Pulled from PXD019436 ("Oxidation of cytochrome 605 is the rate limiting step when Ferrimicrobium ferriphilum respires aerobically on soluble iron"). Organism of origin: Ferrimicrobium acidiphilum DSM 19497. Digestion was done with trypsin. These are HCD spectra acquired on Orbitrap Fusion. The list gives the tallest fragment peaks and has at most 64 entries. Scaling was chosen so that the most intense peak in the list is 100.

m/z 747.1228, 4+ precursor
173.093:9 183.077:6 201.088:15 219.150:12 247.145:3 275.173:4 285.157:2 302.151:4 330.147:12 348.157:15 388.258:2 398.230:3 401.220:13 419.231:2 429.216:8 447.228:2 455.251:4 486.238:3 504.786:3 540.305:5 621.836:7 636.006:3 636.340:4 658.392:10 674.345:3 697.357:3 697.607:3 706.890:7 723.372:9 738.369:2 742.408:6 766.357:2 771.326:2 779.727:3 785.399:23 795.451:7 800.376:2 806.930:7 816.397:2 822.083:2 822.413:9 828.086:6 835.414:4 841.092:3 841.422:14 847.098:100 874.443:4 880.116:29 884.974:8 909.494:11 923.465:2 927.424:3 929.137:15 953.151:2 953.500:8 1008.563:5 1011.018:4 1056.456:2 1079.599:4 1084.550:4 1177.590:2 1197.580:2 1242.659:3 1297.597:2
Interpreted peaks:
- 847.098: y25^3
- 880.116: y26^3
- 785.399: y23^3
- 348.157: b3
- 929.137: y27^3
- 201.088: b2
- 219.150: internal-FV-CO
- 330.147: b3-H2O
- 909.494: y10
- 658.392: y8
- 173.093: a2
- 723.372: y22^3
- 884.974: y19^2
- 429.216: b4-H2O
- 953.500: y20^2
- 806.930: y17^2
- 621.836: y13^2
- 706.890: y15^2
- 795.451: y9
- 183.077: b2-H2O
- 742.408: y16^2
- 828.086: y24^3
- 1008.563: y11
- 540.305: y12^2
- 1079.599: y12
- 1011.018: y21^2
- 1084.550: y22^2
- 455.251: y10^2
- 636.340: y20^3 isotope
- 275.173: y3
- 247.145: internal-FV
- 486.238: b5-H2O
- 398.230: y9^2
- 504.786: y11^2
- 674.345: y21^3
- 636.006: y20^3
- 1242.659: y13
- 419.231: a4
- 447.228: b4
- 285.157: internal-VGQ
- 1177.590: y23^2
- 388.258: y4
- 800.376: b7-H2O
Interpretation: EAFVGQWFDHGVEAGLYAVNHGGGVLGAK
Estimated probability: 0.99
Modified residues: none | Mass error: +1.7 ppm | Source protein: Leucine-binding protein domain-containing protein (FEAC_21700, A0A0D8FSZ8) | Protein positions: 66-94 | Precursor neutral mass: 2984.462 Da